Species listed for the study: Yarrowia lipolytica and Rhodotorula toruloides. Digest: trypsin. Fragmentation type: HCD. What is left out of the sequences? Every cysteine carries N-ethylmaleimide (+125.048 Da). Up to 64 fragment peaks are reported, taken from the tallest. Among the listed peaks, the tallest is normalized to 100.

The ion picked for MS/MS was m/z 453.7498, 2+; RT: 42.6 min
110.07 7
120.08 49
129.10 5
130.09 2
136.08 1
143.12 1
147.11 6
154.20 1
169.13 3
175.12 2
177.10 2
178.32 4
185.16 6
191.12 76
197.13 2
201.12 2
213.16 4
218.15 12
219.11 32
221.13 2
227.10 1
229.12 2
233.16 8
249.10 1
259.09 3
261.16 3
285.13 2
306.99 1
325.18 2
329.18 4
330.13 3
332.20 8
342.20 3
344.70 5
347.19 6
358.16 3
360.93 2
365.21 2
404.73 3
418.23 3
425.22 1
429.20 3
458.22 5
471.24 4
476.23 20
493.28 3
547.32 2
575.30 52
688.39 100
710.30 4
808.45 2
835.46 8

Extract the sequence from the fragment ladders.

Neutral precursor mass: 905.485 Da, from m/z 453.7498 at charge 2+.

y-ion ladder, read starting at the C-terminus, from H2O plus a proton (19.018):
y1 147.11: +128.09 = K
y2 218.15: +71.04 = A
y3 347.19: +129.04 = E
y4 476.23: +129.04 = E
y5 575.30: +99.07 = V
y6 688.39: +113.09 = L/I
y7 835.46: +147.07 = F
From: last y ion; to: whole peptide (MH+); difference: 71.03 = A

Reading from the N-terminal end, the b series starts at a proton (1.007):
b2 219.11: +218.10 = a gap, perhaps A + F
b3 332.20: +113.09 = L/I

This spectrum was matched to AFLVEEAK, which has a computed mass of 905.486 Da. These steps cannot tell L from I.

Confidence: firm, 99%
Fragment matches: 120.08 Imm-F, 129.10 y1-H2O, 130.09 y1-NH3, 147.11 y1, 185.16 LV-CO internal, 191.12 a2, 201.12 y2-NH3, 213.16 LV internal, 218.15 y2, 219.11 b2, 229.12 VE internal, 233.16 FL-CO internal, 259.09 EE internal, 261.16 FL internal, 329.18 y3-H2O, 330.13 EEA internal, 332.20 b3, 342.20 LVE internal, 344.70 y6²⁺, 347.19 y3, 358.16 VEE internal, 418.23 y7²⁺, 429.20 VEEA internal, 458.22 y4-H2O, 471.24 LVEE internal, 476.23 y4, 575.30 y5, 688.39 y6, 835.46 y7